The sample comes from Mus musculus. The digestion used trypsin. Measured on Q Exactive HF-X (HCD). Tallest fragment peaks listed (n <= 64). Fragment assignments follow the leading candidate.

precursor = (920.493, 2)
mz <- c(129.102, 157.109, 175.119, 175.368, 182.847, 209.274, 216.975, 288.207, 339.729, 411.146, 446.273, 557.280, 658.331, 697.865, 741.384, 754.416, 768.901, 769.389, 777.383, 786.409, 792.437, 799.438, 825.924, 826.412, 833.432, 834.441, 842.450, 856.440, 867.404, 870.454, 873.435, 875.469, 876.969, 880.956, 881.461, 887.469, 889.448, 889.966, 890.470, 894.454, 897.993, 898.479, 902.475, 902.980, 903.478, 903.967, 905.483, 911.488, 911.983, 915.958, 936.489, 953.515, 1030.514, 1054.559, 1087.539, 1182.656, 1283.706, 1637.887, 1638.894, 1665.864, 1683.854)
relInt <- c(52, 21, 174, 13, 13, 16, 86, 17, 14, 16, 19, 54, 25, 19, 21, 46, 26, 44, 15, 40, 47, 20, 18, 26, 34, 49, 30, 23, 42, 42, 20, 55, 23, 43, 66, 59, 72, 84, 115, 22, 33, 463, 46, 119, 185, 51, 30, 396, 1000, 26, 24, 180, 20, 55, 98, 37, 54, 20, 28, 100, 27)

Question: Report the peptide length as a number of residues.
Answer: A total of 19 residues.

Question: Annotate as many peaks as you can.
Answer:
157.109 y1-H2O
175.119 y1
288.207 y2
446.273 y4
557.280 b6
658.331 b7
697.865 b15(2+)
741.384 b16(2+)
768.901 y15-NH3(2+)
769.389 b8-NH3
786.409 b8
799.438 y8
825.924 y17-NH3(2+)
833.432 b18(2+)
834.441 y17(2+)
870.454 b9-NH3
887.469 b9
911.488 prec-H2O(2+)
911.983 prec-NH3(2+)
936.489 y10-NH3
953.515 y10
1054.559 y11
1182.656 y12
1283.706 y13
1665.864 b18

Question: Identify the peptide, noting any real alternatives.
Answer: ATGGNRTKTPGPGAQSALR [firm, 99%]

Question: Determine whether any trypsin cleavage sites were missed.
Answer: The chain stayed uncut after R6 and K8, which makes 2.

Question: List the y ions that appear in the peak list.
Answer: y1, y2, y4, y8, y10, y11, y12, y13 and y17.

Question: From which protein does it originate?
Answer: Small ribosomal subunit protein uS11 (Rps14, P62264), residues 99 to 117.

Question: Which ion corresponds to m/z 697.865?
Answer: m/z 697.865 represents b15(2+), namely the first 15 residues (ATGGNRTKTPGPGAQ), charge 2+.